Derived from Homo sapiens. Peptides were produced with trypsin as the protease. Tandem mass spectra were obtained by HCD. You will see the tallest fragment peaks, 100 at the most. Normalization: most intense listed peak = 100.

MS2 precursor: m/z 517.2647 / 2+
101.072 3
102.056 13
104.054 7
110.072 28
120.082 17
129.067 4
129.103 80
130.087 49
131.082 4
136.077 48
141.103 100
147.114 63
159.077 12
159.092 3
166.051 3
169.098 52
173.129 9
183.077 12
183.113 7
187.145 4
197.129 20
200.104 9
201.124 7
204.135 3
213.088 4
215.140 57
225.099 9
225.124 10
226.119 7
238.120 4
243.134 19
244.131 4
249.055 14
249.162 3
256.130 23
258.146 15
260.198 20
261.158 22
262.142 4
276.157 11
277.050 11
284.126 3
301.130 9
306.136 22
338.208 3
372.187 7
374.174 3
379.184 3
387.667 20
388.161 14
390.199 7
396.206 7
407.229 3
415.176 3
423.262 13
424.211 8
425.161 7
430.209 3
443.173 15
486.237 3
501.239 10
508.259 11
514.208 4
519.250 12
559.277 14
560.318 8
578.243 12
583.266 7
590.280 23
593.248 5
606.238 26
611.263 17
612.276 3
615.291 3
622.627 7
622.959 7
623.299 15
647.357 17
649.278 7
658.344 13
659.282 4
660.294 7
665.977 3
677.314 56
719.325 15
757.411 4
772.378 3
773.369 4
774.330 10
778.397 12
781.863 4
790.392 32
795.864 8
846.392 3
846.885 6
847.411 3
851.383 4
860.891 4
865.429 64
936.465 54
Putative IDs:
1) PASMSHYLK: very strong
Formula: C46H72N12O13S; Calculated mass: 1032.5063 Da; Precursor mass error: +8.3 ppm; Explained intensity: 55%; Bonds covered: 8 of 8; Species: Homo sapiens; Order taken from the database: none
Identified fragments: a2 = 141.103; y1-H2O = 129.103; y7 = 865.429; y1 = 147.114; y8 = 936.465; b2 = 169.098; y1-NH3 = 130.087; Imm-Y = 136.077; Imm-H = 110.072; b3 = 256.130; b6²⁺ = 306.136; b7²⁺ = 387.667; y2 = 260.198; b6 = 611.263; y5 = 647.357; int(SMSH) = 443.173; int(SHY) = 388.161; y3 = 423.262; y6 = 778.397; int(AS) = 159.077; prec-H2O²⁺ = 508.259; b7 = 774.330; int(HY) = 301.130; int(SH) = 225.099; y4 = 560.318; y7-H2O²⁺ = 424.211; a6 = 583.266; Imm-M = 104.054; b6-H2O = 593.248; b3-H2O = 238.120; int(AS-CO) = 131.082; y7-H2O = 847.411